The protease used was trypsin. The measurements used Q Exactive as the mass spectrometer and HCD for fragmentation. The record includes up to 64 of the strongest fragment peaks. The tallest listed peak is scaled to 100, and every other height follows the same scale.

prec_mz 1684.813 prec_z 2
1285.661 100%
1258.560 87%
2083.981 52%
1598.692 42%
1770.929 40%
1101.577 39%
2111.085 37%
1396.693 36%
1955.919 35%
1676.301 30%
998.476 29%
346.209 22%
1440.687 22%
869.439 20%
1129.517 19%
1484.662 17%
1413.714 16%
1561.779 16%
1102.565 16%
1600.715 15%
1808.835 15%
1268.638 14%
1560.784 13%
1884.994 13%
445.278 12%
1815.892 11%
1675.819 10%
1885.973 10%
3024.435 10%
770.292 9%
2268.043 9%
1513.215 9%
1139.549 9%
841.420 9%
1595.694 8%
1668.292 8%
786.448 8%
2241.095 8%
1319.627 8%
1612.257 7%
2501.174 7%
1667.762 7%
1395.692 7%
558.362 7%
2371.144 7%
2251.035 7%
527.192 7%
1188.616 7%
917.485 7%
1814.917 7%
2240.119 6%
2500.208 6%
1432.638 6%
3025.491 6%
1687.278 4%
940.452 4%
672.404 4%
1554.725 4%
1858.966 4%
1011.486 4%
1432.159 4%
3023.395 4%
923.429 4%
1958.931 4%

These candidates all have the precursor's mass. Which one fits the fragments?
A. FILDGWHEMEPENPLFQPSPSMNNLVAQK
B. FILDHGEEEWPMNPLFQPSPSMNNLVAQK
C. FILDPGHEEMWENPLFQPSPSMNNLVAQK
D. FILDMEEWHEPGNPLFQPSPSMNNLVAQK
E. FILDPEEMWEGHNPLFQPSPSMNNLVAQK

Select A (FILDGWHEMEPENPLFQPSPSMNNLVAQK). How many b and y ions does each candidate match? 30 for A, 22 for B, 22 for C, 22 for D and 22 for E.

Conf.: near certain
Peaks accounted for:
y12 1285.661
b10 1258.560
b17 2083.981
b13 1598.692
y16 1770.929
y10 1101.577
y19 2111.085
y13-NH3 1396.693
b16 1955.919
parent-NH3++ 1676.301
b8 998.476
y3 346.209
y25++ 1440.687
b7 869.439
b9 1129.517
b12 1484.662
y13 1413.714
y14 iso1 1561.779
b15 1808.835
y12-NH3 1268.638
y14 1560.784
y17 1884.994
y4 445.278
parent-H2O++ 1675.819
b19 2268.043
y7 786.448
y13-H2O 1395.692
y5 558.362
y21 2371.144
b19-NH3 2251.035
int HEME 527.192
y11 1188.616
y8 917.485
y20 2240.119
y22 2500.208
y6 672.404
y27++ 1554.725
y25-NH3++ 1432.159
b26 3023.395